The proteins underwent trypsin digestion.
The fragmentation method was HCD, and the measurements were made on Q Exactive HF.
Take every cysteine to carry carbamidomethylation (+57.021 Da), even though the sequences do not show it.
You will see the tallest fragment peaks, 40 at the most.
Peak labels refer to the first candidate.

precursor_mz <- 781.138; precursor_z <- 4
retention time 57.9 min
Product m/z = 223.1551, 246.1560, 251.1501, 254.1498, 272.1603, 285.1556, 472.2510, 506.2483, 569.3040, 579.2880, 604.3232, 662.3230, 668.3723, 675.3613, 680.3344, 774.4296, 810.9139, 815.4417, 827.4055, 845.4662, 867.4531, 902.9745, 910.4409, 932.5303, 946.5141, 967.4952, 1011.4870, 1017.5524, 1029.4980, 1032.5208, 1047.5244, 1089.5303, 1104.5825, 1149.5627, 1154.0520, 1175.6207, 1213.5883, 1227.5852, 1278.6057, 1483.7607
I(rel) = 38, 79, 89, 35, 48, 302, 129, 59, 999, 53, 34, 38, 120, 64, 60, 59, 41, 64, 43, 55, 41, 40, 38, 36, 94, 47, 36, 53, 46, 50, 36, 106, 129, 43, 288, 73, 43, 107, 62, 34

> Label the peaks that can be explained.
a2	223.1551
y2	246.1560
b2	251.1501
y5 2+	285.1556
y4	472.2510
b10-H2O 2+	506.2483
y5	569.3040
b6	579.2880
b7-H2O	662.3230
y6	668.3723
b7	680.3344
b15 2+	810.9139
y7	815.4417
b8	827.4055
b16 2+	867.4531
b17 2+	902.9745
b9-H2O	910.4409
b18 2+	967.4952
b10-H2O	1011.4870
b10	1029.4980
b20 2+	1089.5303
b21 2+	1154.0520
b22 2+	1227.5852
b14	1483.7607

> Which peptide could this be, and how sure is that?
1) HLGEAATFTTPLLMHIAEEDEFVPPEAR, confident
Probably mixed in: GITLASATAVALAGMGR (2+), giving b3 272.1603, y6 604.3232, y7 675.3613, y8 774.4296, y9 845.4662, y10 946.5141, y11 1017.5524, y12 1104.5825, y13 1175.6207